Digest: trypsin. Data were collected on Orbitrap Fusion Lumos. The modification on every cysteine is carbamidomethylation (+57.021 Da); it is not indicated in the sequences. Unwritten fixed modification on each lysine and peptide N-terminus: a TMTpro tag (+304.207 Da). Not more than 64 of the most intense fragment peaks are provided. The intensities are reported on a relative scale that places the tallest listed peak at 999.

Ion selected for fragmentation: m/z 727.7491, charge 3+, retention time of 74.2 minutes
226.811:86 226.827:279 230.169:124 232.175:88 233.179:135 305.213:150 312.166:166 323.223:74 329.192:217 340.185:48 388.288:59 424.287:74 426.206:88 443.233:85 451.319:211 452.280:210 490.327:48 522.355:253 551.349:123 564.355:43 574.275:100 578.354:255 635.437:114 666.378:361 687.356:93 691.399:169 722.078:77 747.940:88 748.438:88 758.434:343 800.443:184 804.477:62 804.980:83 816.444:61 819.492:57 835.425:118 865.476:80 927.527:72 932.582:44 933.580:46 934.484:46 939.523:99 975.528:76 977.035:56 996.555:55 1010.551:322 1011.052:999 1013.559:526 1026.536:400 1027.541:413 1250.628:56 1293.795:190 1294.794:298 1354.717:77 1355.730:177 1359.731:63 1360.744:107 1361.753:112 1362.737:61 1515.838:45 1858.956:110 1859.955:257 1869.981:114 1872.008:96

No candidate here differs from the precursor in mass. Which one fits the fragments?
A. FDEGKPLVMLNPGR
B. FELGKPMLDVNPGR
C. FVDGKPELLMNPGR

FVDGKPELLMNPGR (C).

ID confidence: confident
Peaks accounted for: 305.213 intact tag, 312.166 y3-NH3+, 329.192 y3+, 340.185 int PEL, 424.287 a1+, 426.206 y4-NH3+, 443.233 y4+, 452.280 b1+, 551.349 b2+, 574.275 y5+, 578.354 b5++, 666.378 b3+, 687.356 y6+, 691.399 b7++, 722.078 precursor-NH3+++, 747.940 b8++, 748.438 b8++ 13C, 758.434 y11++, 800.443 y7+, 804.477 b9++, 804.980 b9++ 13C, 865.476 y13++, 1026.536 y9+, 1027.541 y9+ 13C, 1515.838 y11+